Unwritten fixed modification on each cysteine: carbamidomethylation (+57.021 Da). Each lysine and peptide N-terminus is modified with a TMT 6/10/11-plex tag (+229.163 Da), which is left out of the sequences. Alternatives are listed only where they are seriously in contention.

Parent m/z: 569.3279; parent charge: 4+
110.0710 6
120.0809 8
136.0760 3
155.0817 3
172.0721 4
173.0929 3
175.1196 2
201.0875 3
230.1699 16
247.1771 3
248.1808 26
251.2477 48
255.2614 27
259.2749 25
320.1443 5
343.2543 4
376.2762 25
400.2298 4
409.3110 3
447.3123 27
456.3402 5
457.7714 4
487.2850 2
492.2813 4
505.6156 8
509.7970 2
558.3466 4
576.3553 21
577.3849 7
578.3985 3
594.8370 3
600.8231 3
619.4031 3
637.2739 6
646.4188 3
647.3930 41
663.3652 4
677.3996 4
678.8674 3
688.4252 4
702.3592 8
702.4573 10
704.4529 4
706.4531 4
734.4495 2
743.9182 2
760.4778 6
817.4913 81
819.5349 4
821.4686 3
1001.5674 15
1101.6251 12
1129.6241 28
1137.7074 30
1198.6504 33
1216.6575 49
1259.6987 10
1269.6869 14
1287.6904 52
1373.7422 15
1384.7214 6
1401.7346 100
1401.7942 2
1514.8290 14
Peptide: KDDPSQSANLLAEAK
Probability correct: 0.99
Not ruled out: nothing close
PTMs: only the fixed ones | Elemental formula: C90[13C]12H171N22[15N]3O32 | Species: Staphylococcus aureus | Precursor neutral mass: 2273.282 Da | Cleavage: one end was not made by the enzyme
Fragment ions: 173.09: int(AE-CO) | 201.09: int(AE) | 230.17: whole tag | 376.28: y1 | 447.31: y2 | 457.77: b4++ | 492.28: b5-H2O++ | 558.35: y3-H2O | 576.36: y3 | 647.39: y4 | 702.46: b2 | 760.48: y5 | 1001.57: b5 | 1101.63: a6 | 1129.62: b6 | 1198.65: b7-H2O | 1216.66: b7 | 1259.70: a8 | 1269.69: b8-H2O | 1287.69: b8 | 1373.74: a9 | 1384.72: b9-NH3 | 1401.73: b9 | 1514.83: b10

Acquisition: Taxonomy: Mus musculus. The sample: material: small intestinal organoids. Digestion of the proteins employed trypsin. These spectra were measured on Orbitrap Exploris 480.